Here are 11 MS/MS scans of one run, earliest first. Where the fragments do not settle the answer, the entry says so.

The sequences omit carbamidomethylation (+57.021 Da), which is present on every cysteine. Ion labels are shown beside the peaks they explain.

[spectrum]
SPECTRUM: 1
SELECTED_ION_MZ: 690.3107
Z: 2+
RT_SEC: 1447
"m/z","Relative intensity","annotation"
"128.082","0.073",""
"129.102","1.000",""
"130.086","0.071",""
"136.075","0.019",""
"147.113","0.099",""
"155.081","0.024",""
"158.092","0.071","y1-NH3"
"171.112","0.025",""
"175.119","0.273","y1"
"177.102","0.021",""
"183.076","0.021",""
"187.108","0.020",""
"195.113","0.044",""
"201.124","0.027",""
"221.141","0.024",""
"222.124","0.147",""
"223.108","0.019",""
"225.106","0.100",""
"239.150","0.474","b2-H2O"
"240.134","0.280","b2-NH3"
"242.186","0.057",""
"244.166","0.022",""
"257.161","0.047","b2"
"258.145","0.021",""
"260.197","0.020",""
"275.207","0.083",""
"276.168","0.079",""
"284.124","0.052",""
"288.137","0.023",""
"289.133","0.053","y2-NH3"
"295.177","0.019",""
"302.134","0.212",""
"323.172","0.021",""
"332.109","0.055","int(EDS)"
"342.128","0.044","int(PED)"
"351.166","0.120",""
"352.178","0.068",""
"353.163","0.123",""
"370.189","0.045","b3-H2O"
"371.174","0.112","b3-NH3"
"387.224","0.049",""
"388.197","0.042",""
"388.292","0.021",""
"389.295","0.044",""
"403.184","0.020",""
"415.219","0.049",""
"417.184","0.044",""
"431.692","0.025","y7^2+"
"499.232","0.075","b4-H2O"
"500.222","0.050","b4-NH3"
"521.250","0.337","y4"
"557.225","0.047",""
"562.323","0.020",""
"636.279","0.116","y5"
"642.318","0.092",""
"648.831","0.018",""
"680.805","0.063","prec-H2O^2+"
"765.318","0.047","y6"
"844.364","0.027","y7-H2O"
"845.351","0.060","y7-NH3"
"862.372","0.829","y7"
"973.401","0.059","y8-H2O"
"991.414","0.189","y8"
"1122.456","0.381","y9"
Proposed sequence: QKMEPEDSQMR at M+1 (0.99)
Measured neutral mass: 1378.607 Da (M+1 peak)

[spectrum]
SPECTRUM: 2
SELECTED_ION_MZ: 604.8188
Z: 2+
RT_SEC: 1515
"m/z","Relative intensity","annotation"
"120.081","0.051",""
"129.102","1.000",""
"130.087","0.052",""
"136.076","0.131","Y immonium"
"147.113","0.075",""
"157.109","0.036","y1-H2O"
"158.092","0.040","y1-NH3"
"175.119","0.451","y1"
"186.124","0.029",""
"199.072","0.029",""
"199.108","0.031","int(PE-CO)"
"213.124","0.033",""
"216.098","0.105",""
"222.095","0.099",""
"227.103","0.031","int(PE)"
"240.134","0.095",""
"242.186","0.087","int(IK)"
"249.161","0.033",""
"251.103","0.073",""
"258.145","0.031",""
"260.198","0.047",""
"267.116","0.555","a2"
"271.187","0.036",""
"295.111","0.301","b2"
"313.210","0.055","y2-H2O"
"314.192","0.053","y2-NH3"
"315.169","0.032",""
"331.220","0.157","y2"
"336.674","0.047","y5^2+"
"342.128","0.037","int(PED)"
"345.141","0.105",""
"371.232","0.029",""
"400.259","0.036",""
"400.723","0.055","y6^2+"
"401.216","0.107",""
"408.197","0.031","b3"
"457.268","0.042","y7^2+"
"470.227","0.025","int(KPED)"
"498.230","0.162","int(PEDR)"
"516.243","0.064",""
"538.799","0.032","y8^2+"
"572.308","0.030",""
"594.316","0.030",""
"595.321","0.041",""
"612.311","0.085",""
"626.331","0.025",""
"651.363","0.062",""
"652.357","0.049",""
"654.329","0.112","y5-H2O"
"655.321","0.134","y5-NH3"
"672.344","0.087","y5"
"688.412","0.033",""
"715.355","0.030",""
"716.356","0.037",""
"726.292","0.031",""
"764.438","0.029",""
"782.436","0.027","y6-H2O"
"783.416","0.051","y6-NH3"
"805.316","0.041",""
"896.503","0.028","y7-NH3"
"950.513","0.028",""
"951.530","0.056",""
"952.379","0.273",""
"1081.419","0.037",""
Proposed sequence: MYIKPEDRR at M+1 (0.99)
Measured neutral mass: 1207.623 Da (M+1 peak)

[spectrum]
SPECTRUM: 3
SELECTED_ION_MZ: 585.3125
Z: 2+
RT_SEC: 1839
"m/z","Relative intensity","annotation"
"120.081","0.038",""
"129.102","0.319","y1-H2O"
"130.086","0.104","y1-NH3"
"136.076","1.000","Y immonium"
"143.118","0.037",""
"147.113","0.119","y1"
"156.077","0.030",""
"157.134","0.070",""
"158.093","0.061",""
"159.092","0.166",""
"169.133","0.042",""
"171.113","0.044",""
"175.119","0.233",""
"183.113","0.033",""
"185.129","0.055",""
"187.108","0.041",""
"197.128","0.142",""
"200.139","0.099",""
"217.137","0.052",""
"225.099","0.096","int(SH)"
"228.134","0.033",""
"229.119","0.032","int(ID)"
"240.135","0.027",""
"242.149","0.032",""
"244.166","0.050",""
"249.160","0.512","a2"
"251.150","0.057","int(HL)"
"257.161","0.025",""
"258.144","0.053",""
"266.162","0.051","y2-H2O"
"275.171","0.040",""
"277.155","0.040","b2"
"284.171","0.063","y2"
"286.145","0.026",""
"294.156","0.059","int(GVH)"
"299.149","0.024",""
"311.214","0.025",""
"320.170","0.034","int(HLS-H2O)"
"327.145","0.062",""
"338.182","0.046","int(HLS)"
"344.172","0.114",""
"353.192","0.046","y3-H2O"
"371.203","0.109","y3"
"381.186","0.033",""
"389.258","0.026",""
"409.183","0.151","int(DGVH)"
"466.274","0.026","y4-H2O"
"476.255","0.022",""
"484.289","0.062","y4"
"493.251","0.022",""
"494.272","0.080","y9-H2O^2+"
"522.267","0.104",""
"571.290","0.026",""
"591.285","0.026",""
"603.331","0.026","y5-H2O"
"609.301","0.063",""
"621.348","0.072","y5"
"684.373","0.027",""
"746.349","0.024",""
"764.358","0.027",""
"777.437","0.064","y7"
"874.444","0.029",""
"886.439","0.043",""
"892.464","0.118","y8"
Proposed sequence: YIDGVHLSHK at M+1 (0.99)
Measured neutral mass: 1168.610 Da (M+1 peak)

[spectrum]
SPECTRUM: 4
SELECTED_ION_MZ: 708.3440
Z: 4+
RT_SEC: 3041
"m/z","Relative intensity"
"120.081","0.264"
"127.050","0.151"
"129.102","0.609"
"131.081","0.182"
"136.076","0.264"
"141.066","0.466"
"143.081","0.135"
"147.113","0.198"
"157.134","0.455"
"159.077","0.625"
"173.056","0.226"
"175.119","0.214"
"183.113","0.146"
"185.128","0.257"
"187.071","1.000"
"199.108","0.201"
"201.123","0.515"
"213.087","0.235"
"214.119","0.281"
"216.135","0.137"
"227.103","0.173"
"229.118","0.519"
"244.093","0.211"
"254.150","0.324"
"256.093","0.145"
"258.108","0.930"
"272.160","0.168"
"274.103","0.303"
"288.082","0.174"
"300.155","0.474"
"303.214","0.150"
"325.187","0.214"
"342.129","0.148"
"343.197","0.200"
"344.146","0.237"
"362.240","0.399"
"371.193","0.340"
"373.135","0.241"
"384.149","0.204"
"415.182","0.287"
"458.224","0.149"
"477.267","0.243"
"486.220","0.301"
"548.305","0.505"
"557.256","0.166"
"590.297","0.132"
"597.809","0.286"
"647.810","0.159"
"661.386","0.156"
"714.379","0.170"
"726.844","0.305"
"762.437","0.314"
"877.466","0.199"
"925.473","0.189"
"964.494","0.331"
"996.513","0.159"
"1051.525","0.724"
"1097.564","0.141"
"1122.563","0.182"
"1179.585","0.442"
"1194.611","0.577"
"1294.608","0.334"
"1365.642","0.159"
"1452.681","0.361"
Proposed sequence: unknown
Measured neutral mass: 2829.347 Da

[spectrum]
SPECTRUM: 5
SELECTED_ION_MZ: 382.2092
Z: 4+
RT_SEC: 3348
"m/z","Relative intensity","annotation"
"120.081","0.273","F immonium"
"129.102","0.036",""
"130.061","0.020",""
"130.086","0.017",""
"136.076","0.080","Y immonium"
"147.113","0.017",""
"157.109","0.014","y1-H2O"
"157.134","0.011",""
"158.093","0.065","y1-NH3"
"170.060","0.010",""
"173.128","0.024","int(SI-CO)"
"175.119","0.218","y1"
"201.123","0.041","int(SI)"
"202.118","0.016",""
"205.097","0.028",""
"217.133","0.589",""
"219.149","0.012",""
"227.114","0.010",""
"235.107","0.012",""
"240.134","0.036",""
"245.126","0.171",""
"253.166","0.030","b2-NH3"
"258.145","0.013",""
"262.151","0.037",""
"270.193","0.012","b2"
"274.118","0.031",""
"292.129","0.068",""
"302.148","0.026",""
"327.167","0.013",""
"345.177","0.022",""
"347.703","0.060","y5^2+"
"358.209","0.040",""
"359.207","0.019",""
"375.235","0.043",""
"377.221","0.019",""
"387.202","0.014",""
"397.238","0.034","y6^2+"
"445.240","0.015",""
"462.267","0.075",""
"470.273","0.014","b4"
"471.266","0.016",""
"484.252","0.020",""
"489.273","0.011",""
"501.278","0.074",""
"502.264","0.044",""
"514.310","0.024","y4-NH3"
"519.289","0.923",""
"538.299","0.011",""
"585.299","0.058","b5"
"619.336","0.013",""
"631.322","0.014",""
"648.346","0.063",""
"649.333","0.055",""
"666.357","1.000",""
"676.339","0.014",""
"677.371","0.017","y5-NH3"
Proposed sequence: IRAEDFVYSIRR at M+1 (0.75); else other (0.25)
Measured neutral mass: 1524.808 Da (M+1 peak)

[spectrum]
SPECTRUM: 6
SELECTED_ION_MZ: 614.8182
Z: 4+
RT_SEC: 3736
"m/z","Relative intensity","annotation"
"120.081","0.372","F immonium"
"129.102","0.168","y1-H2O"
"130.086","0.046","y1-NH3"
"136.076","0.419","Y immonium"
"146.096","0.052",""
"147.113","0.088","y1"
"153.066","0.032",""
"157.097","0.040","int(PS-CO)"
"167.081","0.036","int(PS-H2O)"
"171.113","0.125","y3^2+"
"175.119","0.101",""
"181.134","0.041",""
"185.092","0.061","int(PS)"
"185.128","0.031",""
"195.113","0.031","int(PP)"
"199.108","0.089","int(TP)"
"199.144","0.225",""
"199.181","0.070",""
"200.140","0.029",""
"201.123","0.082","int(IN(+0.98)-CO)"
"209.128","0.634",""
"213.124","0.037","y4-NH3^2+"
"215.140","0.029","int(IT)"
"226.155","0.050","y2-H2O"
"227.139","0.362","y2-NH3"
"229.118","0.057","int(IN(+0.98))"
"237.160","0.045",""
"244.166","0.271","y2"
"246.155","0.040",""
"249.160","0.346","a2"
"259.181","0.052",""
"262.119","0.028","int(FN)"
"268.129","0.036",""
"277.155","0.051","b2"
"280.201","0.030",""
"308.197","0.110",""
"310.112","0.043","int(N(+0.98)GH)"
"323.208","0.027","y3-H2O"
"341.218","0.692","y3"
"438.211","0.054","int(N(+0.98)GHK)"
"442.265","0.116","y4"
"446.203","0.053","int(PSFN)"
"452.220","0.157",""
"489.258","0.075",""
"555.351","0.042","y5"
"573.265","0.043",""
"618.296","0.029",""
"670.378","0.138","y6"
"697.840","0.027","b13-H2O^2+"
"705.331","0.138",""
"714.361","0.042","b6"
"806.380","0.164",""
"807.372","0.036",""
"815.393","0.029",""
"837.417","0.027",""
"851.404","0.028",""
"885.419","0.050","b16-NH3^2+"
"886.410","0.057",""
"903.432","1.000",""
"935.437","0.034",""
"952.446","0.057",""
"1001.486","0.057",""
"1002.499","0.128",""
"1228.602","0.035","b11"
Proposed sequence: YIN(+0.98)GHKPSTQTPSFNLDITPPK (0.80); else other (0.20)
Measured neutral mass: 2455.244 Da

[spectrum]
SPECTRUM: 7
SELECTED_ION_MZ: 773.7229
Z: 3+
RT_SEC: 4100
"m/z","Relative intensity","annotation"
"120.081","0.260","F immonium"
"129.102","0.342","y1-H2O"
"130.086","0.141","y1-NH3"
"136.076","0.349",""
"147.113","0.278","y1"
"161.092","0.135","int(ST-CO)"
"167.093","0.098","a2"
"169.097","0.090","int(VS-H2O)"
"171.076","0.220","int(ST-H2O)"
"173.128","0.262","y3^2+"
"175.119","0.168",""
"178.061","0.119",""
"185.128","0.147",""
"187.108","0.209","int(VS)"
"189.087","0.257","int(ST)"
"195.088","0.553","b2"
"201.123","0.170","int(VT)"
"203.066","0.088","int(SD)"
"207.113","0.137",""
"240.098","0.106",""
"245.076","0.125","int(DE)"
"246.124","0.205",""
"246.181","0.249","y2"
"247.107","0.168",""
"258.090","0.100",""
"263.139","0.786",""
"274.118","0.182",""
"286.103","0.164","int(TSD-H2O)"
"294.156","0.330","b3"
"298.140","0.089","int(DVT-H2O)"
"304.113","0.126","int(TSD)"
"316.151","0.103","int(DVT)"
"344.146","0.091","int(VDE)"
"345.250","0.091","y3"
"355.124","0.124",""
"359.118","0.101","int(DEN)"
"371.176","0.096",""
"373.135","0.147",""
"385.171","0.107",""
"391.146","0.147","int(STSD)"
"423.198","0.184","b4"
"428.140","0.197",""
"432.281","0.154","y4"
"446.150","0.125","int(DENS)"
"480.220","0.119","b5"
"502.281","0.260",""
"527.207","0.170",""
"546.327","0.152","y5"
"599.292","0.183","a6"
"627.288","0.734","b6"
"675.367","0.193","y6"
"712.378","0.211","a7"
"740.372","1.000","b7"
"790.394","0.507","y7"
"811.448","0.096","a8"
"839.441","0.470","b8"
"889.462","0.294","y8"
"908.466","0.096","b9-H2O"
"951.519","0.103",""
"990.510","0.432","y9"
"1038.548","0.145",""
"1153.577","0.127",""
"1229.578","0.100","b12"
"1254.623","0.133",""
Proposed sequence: GHVEGFLVSTSDVTVDENSVVK at M+1 (0.99)
Measured neutral mass: 2318.147 Da (M+1 peak)

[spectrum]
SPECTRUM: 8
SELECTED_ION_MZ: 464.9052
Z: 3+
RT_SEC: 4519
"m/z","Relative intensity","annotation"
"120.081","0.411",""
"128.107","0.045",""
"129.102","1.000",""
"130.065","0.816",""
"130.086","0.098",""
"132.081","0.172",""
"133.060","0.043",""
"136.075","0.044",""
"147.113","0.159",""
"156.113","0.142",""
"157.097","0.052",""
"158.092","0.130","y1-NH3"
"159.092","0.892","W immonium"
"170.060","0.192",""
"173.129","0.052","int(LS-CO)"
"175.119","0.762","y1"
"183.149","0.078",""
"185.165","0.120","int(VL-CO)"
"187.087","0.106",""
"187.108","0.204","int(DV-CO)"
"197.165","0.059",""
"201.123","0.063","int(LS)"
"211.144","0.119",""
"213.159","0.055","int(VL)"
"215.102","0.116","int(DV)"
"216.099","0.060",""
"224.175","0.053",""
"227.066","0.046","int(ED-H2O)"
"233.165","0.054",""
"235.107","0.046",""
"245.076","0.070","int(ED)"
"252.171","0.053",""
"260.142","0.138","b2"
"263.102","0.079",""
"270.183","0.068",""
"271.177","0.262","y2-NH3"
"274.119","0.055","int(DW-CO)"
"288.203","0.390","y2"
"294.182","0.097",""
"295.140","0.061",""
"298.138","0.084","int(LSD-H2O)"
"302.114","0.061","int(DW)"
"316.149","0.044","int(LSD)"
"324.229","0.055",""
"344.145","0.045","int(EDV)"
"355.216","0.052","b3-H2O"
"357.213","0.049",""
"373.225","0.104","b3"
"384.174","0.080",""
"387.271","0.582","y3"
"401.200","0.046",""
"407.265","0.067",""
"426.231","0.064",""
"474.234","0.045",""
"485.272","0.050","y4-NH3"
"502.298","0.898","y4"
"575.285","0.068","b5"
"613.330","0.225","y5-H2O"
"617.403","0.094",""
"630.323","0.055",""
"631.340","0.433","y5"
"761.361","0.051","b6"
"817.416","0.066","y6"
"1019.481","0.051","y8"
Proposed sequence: MKLSDWEDVLR at M+1 (0.98)
Measured neutral mass: 1391.694 Da (M+1 peak)

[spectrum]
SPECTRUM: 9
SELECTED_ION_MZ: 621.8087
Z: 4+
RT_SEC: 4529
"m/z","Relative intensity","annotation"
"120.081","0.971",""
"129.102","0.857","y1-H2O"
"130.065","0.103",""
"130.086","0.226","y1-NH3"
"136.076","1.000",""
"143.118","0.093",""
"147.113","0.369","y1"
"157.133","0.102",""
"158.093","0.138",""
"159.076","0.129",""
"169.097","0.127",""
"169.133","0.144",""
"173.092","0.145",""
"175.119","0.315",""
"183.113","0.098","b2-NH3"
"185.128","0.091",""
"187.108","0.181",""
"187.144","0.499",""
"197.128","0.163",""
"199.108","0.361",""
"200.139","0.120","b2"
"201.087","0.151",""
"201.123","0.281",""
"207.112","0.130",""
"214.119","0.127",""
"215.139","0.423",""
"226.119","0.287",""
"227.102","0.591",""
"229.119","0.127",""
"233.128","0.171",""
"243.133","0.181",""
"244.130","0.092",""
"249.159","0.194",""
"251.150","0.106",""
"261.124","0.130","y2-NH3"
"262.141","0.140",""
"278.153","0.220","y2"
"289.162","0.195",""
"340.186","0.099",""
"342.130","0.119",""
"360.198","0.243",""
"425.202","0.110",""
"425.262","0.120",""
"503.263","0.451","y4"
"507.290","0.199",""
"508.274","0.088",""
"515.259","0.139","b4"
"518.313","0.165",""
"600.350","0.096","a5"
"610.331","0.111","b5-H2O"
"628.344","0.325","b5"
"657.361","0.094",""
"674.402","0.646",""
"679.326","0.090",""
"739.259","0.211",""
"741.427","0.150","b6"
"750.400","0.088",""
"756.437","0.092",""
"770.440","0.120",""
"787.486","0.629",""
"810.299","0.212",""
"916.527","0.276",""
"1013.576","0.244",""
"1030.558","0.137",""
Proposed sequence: KAWEILAEDAPMHIM(+15.99)DIPQMK at M+1 (0.70); else KAWEILAEDAPM(+15.99)HIMDIPQMK at M+1 (0.20)
Measured neutral mass: 2483.206 Da (M+1 peak)

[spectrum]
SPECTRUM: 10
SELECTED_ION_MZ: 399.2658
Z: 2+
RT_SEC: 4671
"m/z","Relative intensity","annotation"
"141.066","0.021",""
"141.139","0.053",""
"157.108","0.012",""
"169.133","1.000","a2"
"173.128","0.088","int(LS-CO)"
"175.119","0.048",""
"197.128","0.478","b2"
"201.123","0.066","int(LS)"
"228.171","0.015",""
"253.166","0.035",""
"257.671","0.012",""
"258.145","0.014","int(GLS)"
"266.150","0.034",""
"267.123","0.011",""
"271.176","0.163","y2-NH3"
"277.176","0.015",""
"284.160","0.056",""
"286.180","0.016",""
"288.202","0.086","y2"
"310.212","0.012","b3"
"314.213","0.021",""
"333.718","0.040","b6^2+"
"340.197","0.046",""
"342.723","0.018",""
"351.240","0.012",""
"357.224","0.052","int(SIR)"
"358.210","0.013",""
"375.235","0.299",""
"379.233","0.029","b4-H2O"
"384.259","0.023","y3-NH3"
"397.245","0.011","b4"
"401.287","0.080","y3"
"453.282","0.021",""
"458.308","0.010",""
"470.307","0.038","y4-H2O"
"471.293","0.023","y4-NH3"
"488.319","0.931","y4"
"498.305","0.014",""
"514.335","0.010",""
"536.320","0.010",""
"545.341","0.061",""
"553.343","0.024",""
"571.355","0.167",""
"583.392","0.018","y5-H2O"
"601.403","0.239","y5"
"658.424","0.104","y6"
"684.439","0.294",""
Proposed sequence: (+26.02)-LGLSIRL (0.80); else other (0.20)
Measured neutral mass: 796.517 Da

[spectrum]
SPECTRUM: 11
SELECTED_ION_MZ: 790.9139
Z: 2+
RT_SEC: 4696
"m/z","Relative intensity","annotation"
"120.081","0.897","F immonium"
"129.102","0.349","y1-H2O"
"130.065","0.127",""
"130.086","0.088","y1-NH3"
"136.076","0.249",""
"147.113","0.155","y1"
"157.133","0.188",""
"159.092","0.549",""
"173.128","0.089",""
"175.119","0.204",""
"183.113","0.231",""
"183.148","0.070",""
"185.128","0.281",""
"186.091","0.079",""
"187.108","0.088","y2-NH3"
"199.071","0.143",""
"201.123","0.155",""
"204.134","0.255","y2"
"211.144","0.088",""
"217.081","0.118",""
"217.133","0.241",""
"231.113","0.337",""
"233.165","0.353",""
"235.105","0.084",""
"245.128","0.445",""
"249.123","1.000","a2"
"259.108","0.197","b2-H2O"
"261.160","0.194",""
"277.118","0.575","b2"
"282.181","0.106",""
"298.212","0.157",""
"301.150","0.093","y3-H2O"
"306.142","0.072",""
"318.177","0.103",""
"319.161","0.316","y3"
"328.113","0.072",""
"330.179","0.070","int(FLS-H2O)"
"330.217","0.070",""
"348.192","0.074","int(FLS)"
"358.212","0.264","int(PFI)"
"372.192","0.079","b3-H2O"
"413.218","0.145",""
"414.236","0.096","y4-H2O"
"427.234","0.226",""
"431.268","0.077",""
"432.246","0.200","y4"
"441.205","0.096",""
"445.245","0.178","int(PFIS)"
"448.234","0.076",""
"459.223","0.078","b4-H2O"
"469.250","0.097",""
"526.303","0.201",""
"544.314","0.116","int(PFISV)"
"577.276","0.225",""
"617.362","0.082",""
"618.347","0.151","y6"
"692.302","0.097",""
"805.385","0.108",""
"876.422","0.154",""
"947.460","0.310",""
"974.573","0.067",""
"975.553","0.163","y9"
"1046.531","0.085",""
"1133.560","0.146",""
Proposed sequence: EFLSEPFISVIN(+0.98)GK (0.95)
Measured neutral mass: 1579.813 Da

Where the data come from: Sampled organism(s): Treponema denticola ATCC 35405. Recorded for this sample: strain: ATCC 35405. Digestion: trypsin. Data were collected on Q Exactive.